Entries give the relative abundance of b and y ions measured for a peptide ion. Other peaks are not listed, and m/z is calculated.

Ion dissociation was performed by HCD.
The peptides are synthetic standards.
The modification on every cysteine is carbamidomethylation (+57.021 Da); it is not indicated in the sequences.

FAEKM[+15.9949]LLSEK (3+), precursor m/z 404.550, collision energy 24
147.113 11% <y1>
219.113 13% <b2>
238.639 2% <y4²⁺>
276.155 3% <y2>
312.147 3% <b5²⁺>
348.155 2% <b3>
363.187 35% <y3>
368.689 4% <b6²⁺>
425.231 1% <b7²⁺>
432.747 14% <y7²⁺>
476.271 19% <y4>
497.268 35% <y8²⁺>
532.786 100% <y9²⁺>
589.356 8% <y5>
623.286 6% <b5>
736.391 19% <y6>
864.486 4% <y7>

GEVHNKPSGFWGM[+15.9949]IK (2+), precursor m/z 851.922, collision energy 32
147.113 24% <y1>
187.071 13% <b2>
260.197 18% <y2>
286.140 5% <b3>
407.232 9% <y3>
423.199 85% <b4>
464.254 27% <y4>
527.259 4% <b10²⁺>
537.242 64% <b5>
583.805 3% <y10²⁺>
620.299 6% <b11²⁺>
640.826 4% <y11²⁺>
648.810 15% <b12²⁺>
650.333 17% <y5>
665.337 45% <b6>
709.356 38% <y12²⁺>
722.327 17% <b13²⁺>
758.890 17% <y13²⁺>
762.389 3% <b7>
778.869 8% <b14²⁺>
797.401 5% <y6>
849.421 3% <b8>
854.423 6% <y7>
906.443 4% <b9>
941.455 6% <y8>
1038.508 100% <y9>
1053.511 13% <b10>
1166.603 26% <y10>
1239.591 8% <b11>
1280.646 27% <y11>
1296.612 5% <b12>
1417.704 4% <y12>
1443.647 3% <b13>
1556.731 1% <b14>

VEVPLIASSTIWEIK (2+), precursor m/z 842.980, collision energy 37
147.113 8% <y1>
229.118 100% <b2>
260.197 14% <y2>
328.187 6% <b3>
389.239 7% <y3>
425.239 3% <b4>
538.324 2% <b5>
575.319 27% <y4>
651.408 1% <b6>
679.390 2% <y12²⁺>
688.403 6% <y5>
789.451 5% <y6>
876.483 8% <y7>
963.515 19% <y8>
1034.552 34% <y9>
1147.636 21% <y10>
1260.720 6% <y11>
1357.773 11% <y12>

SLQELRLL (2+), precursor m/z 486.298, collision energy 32
132.102 12% <y1>
201.123 22% <b2>
245.186 8% <y2>
329.182 4% <b3>
386.240 2% <y6²⁺>
401.287 16% <y3>
458.225 2% <b4>
514.371 37% <y4>
643.414 57% <y5>
727.410 5% <b6>
771.472 100% <y6>
884.556 2% <y7>

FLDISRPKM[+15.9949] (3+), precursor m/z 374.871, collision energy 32
166.053 27% <y1>
261.160 4% <b2>
294.148 3% <y2>
317.671 6% <y5²⁺>
374.213 22% <y6²⁺>
376.187 1% <b3>
391.201 13% <y3>
431.726 26% <y7²⁺>
488.268 9% <y8²⁺>
489.271 5% <b4>
547.302 7% <y4>
634.334 100% <y5>
747.418 28% <y6>
862.445 33% <y7>

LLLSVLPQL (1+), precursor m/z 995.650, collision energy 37
132.102 2% <y1>
227.175 100% <b2>
260.160 16% <y2>
340.259 19% <b3>
357.213 54% <y3>
427.292 11% <b4>
470.297 4% <y4>
526.360 3% <b5>

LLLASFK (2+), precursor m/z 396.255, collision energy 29
147.113 9% <y1>
227.175 27% <b2>
294.181 12% <y2>
340.259 1% <b3>
381.213 22% <y3>
452.250 28% <y4>
565.334 100% <y5>
678.419 37% <y6>

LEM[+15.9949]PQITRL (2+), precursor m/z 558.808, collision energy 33
132.102 2% <y1>
243.134 20% <b2>
288.203 3% <y2>
364.227 13% <y6²⁺>
389.251 8% <y3>
390.169 7% <b3>
437.744 9% <y7²⁺>
502.335 9% <y4>
630.393 7% <y5>
727.446 100% <y6>
874.482 14% <y7>
1003.524 3% <y8>